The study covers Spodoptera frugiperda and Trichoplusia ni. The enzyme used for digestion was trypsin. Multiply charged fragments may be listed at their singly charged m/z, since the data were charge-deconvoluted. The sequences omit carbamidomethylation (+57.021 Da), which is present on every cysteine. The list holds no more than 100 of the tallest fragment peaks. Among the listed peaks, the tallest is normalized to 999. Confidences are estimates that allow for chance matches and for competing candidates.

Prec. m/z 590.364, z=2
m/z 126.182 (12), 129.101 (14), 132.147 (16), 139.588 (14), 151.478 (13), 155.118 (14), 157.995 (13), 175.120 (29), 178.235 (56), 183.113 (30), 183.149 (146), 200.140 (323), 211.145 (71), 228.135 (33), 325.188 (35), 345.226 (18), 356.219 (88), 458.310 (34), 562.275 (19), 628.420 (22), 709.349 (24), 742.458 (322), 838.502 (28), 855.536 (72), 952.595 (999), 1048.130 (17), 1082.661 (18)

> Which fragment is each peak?
* 175.120 = y1
* 345.226 = y3
* 458.310 = y4
* 628.420 = y6
* 742.458 = y7
* 952.595 = y9
* 228.135 = b2
* 325.188 = b3
* 200.140 = a2
* 183.149 = internal-LP-CO
* 211.145 = internal-LP

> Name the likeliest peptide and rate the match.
{"NLPLNGIIGLR": "99%"}

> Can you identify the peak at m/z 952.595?
m/z 952.595 is due to y9, that is, the last 9 residues (PLNGIIGLR), charge 1+.

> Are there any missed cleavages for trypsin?
No missed cleavages.

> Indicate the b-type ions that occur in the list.
b2 and b3.